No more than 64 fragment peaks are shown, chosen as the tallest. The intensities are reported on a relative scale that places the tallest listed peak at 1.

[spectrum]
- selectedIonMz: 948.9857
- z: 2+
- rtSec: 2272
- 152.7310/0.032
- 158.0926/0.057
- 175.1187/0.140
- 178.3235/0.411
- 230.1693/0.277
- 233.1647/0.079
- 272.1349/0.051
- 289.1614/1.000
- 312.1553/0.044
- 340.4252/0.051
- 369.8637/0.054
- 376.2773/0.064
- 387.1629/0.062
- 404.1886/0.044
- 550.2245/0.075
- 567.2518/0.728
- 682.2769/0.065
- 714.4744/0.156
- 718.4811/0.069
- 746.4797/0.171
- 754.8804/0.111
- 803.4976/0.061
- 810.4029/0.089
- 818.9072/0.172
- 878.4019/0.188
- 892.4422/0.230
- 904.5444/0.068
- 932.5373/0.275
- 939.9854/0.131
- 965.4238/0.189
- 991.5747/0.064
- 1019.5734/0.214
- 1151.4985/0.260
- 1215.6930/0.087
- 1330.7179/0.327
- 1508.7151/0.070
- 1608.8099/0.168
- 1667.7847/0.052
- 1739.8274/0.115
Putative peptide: IFQK(+229.16)GESPVDYDGGR
Certainty: 99%
Mods: a TMT 6/10/11-plex tag on K4
Molecular formula: C81[13C]4H130N21[15N]O27
Calculated mass: 1895.9580 Da
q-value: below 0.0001
Measured neutral mass: 1895.957 Da
Stretches of unproven order: P8-V9
Assignments: 175.1187: y1; 289.1614: y3; 404.1886: y4; 567.2518: y5; 682.2769: y6; 878.4019: y8; 965.4238: y9; 1151.4985: y11; 754.8804: y12++; 818.9072: y13++; 892.4422: y14++; 746.4797: b4; 803.4976: b5; 932.5373: b6; 1019.5734: b7; 1215.6930: b9; 1330.7179: b10; 1608.8099: b12; 158.0926: y1-NH3; 272.1349: y3-NH3; 387.1629: y4-NH3; 550.2245: y5-NH3; 810.4029: y13-NH3++; 233.1647: a2; 718.4811: a4; 904.5444: a6; 991.5747: a7; 939.9854: precursor-H2O++; 312.1553: internal PVD; 230.1693: intact tag

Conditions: Organism(s): Homo sapiens. The sample: material: cultured cells. Enzyme: trypsin. Acquired on Orbitrap Fusion Lumos with HCD.